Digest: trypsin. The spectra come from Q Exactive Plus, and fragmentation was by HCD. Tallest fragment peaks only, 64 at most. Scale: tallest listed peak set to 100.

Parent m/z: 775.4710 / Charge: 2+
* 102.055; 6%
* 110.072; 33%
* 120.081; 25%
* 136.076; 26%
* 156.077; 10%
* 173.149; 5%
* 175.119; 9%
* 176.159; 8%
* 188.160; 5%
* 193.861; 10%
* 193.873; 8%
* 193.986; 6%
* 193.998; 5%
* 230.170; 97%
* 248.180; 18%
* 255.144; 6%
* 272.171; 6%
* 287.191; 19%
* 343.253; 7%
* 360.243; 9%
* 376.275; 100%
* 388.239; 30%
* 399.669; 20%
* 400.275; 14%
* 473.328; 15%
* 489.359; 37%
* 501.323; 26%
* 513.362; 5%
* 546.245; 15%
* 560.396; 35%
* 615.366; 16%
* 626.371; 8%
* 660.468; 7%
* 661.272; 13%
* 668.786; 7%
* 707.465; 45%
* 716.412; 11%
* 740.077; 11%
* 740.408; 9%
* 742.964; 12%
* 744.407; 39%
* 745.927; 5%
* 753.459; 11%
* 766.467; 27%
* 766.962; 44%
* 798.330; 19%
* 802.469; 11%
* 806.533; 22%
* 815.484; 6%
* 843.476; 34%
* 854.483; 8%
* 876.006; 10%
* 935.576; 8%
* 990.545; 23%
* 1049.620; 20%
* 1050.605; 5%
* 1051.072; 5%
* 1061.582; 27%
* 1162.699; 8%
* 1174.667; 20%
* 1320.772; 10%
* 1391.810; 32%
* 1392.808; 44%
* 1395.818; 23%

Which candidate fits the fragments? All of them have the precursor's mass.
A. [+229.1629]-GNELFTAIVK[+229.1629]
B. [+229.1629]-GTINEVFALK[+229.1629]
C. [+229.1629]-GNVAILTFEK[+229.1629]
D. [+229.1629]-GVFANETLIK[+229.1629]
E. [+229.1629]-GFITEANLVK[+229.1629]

B.

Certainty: 0.99
Fragment matches:
- imm E, 102.055
- imm F, 120.081
- tag ion, 230.170
- b1, 287.191
- a2, 360.243
- y1, 376.275
- b2, 388.239
- a3, 473.328
- y2, 489.359
- b3, 501.323
- y3, 560.396
- b4, 615.366
- y4, 707.465
- a5, 716.412
- b5, 744.407
- parent-H2O²⁺, 766.467
- parent-NH3²⁺, 766.962
- y5, 806.533
- a6, 815.484
- b6, 843.476
- y6, 935.576
- b7, 990.545
- y7, 1049.620
- b8, 1061.582
- y8, 1162.699
- b9, 1174.667
Apparently also in the isolation window: [+229.1629]-GLPELDGLNRPVLFYGETVHDNC[+57.0215]PR (4+, m/z 775.15): y1 175.119, y2 272.171, b2 400.275, y4 546.245, b4 626.371, y5 661.272, y6 798.330, b6 854.483